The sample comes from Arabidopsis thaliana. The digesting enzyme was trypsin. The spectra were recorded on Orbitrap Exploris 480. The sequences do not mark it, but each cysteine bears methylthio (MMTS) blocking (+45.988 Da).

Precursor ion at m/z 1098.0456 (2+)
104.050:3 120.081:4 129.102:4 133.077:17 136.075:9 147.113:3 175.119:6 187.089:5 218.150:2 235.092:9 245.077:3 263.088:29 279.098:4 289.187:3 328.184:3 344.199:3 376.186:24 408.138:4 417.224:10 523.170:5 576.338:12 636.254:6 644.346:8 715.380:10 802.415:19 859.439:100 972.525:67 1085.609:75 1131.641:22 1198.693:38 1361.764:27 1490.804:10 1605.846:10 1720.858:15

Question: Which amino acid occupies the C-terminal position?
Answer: R, that is, arginine.

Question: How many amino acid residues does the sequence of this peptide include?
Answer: Residues: 19.

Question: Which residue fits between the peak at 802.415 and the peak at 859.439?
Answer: The match is glycine (G): gap 57.024, residue mass 57.021.

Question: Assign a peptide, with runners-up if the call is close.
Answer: MMIVDDEYIIIGSANINQR (almost certain, 99%)

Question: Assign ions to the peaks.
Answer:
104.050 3 ?
120.081 4 ?
129.102 4 ?
133.077 17 ?
136.075 9 imm. Y
147.113 3 ?
175.119 6 y1
187.089 5 ?
218.150 2 ?
235.092 9 a2
245.077 3 b2-18
263.088 29 b2
279.098 4 ?
289.187 3 ?
328.184 3 ?
344.199 3 internal-MIV
376.186 24 ?
408.138 4 internal-DEY
417.224 10 y3
523.170 5 internal-DDEY
576.338 12 ?
636.254 6 ?
644.346 8 y5
715.380 10 y6
802.415 19 y7
859.439 100 y8
972.525 67 y9
1085.609 75 y10
1131.641 22 ?
1198.693 38 y11
1361.764 27 y12
1490.804 10 y13
1605.846 10 y14
1720.858 15 y15

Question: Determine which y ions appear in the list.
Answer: y1, y3, y5, y6, y7, y8, y9, y10, y11, y12, y13, y14 and y15.

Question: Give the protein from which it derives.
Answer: Phospholipase D alpha 1 (PLDALPHA1, Q38882), residues 664 to 682; it is shared, with other genes numbering 9.

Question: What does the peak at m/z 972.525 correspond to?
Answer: The signal at m/z 972.525 is annotated y9: the last 9 residues (IGSANINQR), charge 1+.

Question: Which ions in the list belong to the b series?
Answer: b2.